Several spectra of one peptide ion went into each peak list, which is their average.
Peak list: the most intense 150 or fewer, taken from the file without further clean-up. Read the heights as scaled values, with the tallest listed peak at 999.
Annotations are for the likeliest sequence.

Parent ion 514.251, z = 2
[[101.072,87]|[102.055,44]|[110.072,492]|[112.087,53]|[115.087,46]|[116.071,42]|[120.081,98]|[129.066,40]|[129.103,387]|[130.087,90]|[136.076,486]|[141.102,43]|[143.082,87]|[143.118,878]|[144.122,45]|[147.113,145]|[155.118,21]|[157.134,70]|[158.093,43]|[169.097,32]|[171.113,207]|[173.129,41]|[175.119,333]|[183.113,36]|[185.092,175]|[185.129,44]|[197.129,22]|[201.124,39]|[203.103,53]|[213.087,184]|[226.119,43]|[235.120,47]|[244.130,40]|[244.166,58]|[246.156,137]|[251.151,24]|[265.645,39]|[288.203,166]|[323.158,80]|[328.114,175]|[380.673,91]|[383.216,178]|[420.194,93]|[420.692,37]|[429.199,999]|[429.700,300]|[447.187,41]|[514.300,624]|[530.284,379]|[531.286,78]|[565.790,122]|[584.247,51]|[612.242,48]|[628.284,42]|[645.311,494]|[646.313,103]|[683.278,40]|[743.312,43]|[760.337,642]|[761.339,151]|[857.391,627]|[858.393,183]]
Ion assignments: y1 175.119; y2 246.156; y3 383.216; y4 530.284; y4++ 265.645; y5++ 323.158; y6 760.337; y6++ 380.673; y7 857.391; y7++ 429.199; b2 171.113; y1-NH3 158.093; y5-NH3 628.284; y6-NH3 743.312; y7-H2O++ 420.194; a2 143.118; int(PD-CO) 185.092; int(VP) 197.129; int(PD) 213.087; int(PDD) 328.114; int(PDDFH) 612.242; int(PDDFHA) 683.278; H immonium 110.072; R-NH3 immonium 112.087; F immonium 120.081; a2 iso1 144.122; y7-H2O++ iso1 420.692; y7++ iso1 429.700; y4 iso1 531.286; y6 iso1 761.339; y7 iso1 858.393
Match: AVPDDFHAR
Probability correct: 99%
PTMs: none | Elemental formula: C45H66N14O14 | Order not fixed by the main ion series: A1-V2

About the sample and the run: This one is from Escherichia coli. Fragmentation used: HCD.